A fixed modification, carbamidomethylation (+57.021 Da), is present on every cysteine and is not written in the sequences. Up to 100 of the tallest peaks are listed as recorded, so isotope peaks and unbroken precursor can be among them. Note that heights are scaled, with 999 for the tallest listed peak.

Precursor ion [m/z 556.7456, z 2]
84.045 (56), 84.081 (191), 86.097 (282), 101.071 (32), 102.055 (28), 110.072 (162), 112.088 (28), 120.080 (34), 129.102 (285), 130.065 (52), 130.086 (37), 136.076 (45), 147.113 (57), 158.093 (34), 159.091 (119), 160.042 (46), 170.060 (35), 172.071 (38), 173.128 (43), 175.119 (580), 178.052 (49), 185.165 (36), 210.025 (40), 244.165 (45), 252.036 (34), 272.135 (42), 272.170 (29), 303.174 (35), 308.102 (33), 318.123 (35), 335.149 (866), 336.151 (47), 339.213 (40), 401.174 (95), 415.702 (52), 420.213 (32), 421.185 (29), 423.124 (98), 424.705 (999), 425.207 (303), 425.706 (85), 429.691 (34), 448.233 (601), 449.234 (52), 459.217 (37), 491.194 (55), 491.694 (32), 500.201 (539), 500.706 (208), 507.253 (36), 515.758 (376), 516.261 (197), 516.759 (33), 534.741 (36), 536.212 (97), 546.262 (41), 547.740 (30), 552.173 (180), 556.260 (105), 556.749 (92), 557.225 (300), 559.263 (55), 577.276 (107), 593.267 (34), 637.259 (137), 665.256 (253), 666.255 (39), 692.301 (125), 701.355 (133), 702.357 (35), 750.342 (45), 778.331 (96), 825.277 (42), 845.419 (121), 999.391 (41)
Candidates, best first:
* FM[Oxidation]PSGELCR (90%)
PTMs: oxidation on M2; Molecular formula: C46H73N13O15S2; Calculated monoisotopic mass: 1111.4791 Da; Precursor error: -2.2 ppm; Cleavages seen: 4 of 8; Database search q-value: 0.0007; Organism: Homo sapiens
Ions assigned: 335.149 y2, 448.233 y3, 175.119 y1, 86.097 imm. L/I, 665.256 b6, 637.259 a6, 577.276 y4, 536.212 b5, 778.331 b7, 401.174 y7-NH3++, 556.749 precursor++, 84.045 imm. E-H2O, 559.263 y4-H2O, 449.234 y3 iso1, 336.151 y2 iso1, 750.342 a7, 666.255 b6 iso1, 318.123 y2-NH3, 158.093 y1-NH3, 120.080 imm. F, 547.740 precursor-H2O++, 102.055 imm. E, 112.088 imm. R-NH3

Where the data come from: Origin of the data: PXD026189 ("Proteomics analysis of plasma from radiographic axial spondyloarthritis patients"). Species sampled: Homo sapiens. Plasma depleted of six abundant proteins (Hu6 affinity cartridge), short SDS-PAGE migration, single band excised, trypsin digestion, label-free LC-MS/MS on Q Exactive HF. Sample conditions: material: depleted plasma; time: baseline; treatment: none (pre-treatment); clinical group: axial spondyloarthritis, responder. The protease used was trypsin. Mass spectrometer: Q Exactive HF.